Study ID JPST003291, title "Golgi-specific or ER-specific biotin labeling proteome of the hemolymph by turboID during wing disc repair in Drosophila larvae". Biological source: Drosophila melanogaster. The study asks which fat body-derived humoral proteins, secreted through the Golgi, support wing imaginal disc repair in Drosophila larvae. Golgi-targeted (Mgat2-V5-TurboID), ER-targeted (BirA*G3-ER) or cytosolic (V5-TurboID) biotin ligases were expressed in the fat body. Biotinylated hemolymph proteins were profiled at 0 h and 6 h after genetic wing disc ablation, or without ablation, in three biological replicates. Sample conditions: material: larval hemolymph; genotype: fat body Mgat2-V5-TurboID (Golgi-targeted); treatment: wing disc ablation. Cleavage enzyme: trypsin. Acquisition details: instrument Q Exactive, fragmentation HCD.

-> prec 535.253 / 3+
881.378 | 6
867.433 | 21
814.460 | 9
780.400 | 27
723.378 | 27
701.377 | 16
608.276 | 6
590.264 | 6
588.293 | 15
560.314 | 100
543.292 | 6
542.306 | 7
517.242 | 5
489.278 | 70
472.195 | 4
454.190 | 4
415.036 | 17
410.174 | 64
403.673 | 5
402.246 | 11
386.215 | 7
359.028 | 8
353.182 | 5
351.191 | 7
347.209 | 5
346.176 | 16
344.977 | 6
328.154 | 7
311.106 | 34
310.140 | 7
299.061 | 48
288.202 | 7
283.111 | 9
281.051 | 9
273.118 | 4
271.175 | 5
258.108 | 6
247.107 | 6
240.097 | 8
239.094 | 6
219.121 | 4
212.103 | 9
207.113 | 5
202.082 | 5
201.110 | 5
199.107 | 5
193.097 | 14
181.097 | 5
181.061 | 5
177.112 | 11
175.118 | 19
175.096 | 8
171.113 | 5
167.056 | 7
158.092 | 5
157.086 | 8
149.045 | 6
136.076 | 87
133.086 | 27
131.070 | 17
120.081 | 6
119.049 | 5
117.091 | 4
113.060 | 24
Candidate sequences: {"M(ox)YVPTESGYASNLR": "secure"}
Modified residues: oxidation on M1
Formula: C69H106N18O24S
Theoretical neutral mass: 1602.7348 Da
Share of listed intensity explained: 60%
Backbone bonds with an ion: 11 of 13
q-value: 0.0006
Neutral mass: 1602.737 Da
Cleavage: one end was not made by the enzyme
Residues the ladder does not order: M1-Y2, P4-T5
Assignments: imm Y (136.08) | y1-NH3 (158.09) | int PT-CO (171.11) | y1 (175.12) | int PT-H2O (181.10) | int PT (199.11) | int SN (202.08) | b2-CH4SO (247.11) | y2-NH3 (271.18) | int ASN (273.12) | a2 (283.11) | y2 (288.20) | b2 (311.11) | b3-CH4SO (346.18) | y3 (402.25) | b3 (410.17) | y4 (489.28) | y5-H2O (542.31) | y5-NH3 (543.29) | y5 (560.31) | b5-H2O (590.26) | b5 (608.28) | y6 (723.38) | y7 (780.40) | y8 (867.43) | b8 (881.38)